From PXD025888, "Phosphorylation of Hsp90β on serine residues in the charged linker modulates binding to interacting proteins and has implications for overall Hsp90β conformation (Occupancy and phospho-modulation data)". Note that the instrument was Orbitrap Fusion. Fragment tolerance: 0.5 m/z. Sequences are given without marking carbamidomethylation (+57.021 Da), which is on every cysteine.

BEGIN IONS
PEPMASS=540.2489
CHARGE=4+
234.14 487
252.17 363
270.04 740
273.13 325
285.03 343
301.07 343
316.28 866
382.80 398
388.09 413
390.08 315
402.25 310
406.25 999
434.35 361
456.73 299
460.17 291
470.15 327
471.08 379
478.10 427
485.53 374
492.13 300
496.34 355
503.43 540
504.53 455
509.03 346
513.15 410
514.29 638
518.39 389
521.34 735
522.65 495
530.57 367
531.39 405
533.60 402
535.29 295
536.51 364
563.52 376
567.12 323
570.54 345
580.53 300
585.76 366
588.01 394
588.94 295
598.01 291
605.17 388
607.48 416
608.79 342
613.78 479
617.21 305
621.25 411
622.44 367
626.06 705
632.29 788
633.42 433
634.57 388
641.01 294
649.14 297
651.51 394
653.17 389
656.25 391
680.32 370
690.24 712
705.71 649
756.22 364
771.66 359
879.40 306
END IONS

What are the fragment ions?
y2 = 270.04 | y3 = 406.25 | y4 = 521.34 | y5 = 649.14 | y7 = 879.40 | y9²⁺ = 570.54 | y12²⁺ = 771.66 | b4 = 470.15 | b5 = 617.21

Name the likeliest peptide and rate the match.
{"K[+8.0142]M[+15.9949]ADFHK[+8.0142]EEMDDQDK[+8.0142]DK[+8.0142]": "strong, 90%", "K[+8.0142]MADFHK[+8.0142]EEM[+15.9949]DDQDK[+8.0142]DK[+8.0142]": "very weak, 5%"}
Same sequence; the site is what is uncertain.

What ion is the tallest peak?
The peak at m/z 406.25 is the ion y3, which here means the last 3 residues (KDK), charge 1+.